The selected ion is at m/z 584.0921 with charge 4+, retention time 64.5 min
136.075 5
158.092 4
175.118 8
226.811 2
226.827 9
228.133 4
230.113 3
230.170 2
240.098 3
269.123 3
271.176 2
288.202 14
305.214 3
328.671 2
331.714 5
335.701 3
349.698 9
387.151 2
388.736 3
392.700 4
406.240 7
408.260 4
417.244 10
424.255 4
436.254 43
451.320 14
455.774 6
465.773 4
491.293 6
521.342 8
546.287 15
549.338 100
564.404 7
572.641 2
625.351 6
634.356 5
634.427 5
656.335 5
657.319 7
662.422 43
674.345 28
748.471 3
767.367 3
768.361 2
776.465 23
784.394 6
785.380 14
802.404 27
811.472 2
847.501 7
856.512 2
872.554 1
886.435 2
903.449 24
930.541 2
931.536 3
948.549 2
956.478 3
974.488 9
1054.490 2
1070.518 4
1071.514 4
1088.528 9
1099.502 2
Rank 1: [TMTpro]-AQGHIVAGQTPLYEIK[TMTpro]
P(correct): 0.90
Mods: a TMTpro tag on the N-terminus and a TMTpro tag on K16
Elemental formula: C94[13C]14H175N23[15N]4O29
Precursor mass error: -0.3 ppm
Explained intensity: 12%
Bonds covered: 8 of 15
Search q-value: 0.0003
Measured neutral mass: 2332.339 Da
Marked peaks: 136.075 = immonium Y; 305.214 = whole tag; 349.698 = b4++; 406.240 = b5++; 451.320 = y1; 455.774 = b6++; 491.293 = b7++; 564.404 = y2; 625.351 = b10-H2O++; 634.356 = b10++; 811.472 = b5; 856.512 = y4
Likely also present: [TMTpro]-MLINATQQEELR (3+, m/z 583.99): 175.118 = y1; 288.202 = y2; 417.244 = y3; 546.287 = y4; 549.338 = b2; 662.422 = b3; 674.345 = y5; 776.465 = b4; 802.404 = y6; 847.501 = b5; 903.449 = y7; 948.549 = b6; 974.488 = y8; 1088.528 = y9

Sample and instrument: The protease here was trypsin. Mass spectrometer used: Orbitrap Fusion Lumos.